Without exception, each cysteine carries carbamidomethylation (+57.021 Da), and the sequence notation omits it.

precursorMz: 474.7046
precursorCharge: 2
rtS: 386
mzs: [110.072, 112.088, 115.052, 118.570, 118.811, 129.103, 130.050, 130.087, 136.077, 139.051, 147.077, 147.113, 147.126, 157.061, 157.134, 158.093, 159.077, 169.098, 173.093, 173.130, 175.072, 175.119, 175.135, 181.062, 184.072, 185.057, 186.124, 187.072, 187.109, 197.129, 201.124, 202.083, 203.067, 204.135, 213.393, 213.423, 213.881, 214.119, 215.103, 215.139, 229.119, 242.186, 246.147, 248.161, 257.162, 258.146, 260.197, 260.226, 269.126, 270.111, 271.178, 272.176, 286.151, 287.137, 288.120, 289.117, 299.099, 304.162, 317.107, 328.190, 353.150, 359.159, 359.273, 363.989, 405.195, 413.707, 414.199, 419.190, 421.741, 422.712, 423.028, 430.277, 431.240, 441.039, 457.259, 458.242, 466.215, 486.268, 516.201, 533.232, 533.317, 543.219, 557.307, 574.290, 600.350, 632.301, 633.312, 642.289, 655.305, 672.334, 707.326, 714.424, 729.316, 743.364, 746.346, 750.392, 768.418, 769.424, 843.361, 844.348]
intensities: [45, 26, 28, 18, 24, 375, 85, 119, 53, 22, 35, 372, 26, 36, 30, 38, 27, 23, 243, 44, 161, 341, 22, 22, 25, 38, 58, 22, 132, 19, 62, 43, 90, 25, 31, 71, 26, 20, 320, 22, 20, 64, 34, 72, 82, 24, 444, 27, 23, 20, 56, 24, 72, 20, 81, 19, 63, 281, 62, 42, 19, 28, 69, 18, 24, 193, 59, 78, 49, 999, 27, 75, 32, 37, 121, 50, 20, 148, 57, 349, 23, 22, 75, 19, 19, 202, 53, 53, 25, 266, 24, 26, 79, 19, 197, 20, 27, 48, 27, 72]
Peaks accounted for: imm R-NH3 (112.088), y1-NH3 (158.093), a2 (175.072), y1 (175.119), b2-H2O (185.057), b2 (203.067), y2-H2O (286.151), y2-NH3 (287.137), a3 (289.117), b3-H2O (299.099), y2 (304.162), b3 (317.107), y3 (419.190), y4-NH3 (516.201), y4 (533.232), y5 (632.301), y6-NH3 (729.316), y6 (746.346)
Candidates:
#1 DSNVNDER (confidence 99%)
Modifications: none; Chemical formula: C35H57N13O18; Theoretical neutral mass: 947.3945 Da; Precursor error: +0.2 ppm; Cleavages seen: 6 of 7; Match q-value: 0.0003; Organism: Danio rerio; Neutral mass: 947.395 Da

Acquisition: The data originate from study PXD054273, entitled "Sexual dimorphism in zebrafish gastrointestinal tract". This sample is of Danio rerio origin. The sample: material: gastrointestinal tract. Proteins were subjected to digestion with trypsin. Which instrument and fragmentation? Q Exactive HF and HCD.